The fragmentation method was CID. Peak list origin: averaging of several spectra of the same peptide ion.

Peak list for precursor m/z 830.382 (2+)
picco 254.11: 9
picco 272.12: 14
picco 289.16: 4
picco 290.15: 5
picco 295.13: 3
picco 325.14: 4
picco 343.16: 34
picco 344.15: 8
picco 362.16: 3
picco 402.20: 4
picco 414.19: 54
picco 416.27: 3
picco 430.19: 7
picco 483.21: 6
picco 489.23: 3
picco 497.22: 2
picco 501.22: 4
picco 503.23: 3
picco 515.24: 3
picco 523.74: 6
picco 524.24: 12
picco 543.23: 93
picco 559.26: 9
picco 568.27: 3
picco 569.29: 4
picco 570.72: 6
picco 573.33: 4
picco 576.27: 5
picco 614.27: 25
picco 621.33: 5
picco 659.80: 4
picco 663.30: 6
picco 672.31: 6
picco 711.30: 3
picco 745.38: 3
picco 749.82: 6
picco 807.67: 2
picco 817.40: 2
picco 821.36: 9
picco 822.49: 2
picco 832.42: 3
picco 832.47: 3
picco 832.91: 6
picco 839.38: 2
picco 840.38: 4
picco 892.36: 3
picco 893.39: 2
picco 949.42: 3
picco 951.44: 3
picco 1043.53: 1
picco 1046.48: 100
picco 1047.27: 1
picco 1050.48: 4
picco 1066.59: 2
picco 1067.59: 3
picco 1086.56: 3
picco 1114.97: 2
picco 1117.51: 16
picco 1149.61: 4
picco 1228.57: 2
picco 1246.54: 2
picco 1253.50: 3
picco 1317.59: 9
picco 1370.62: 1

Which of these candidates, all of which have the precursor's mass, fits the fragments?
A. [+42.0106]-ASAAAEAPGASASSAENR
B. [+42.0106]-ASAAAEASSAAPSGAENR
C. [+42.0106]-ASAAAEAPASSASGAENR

The answer is A. How many b and y ions does each candidate match? 18 for A, 13 for B and 14 for C.

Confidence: almost certain
Peak identities: 254.11 = b3-H2O | 272.12 = b3 | 289.16 = y2 | 325.14 = b4-H2O | 343.16 = b4 | 414.19 = b5 | 489.23 = y4 | 515.24 = y11-NH3++ | 523.74 = y11++ | 543.23 = b6 | 559.26 = y12++ | 576.27 = y5 | 614.27 = b7 | 663.30 = y6 | 821.36 = y8 | 839.38 = b10 | 949.42 = y10 | 1046.48 = y11 | 1117.51 = y12 | 1228.57 = y13-H2O | 1246.54 = y13 | 1317.59 = y14 | 1370.62 = y15-H2O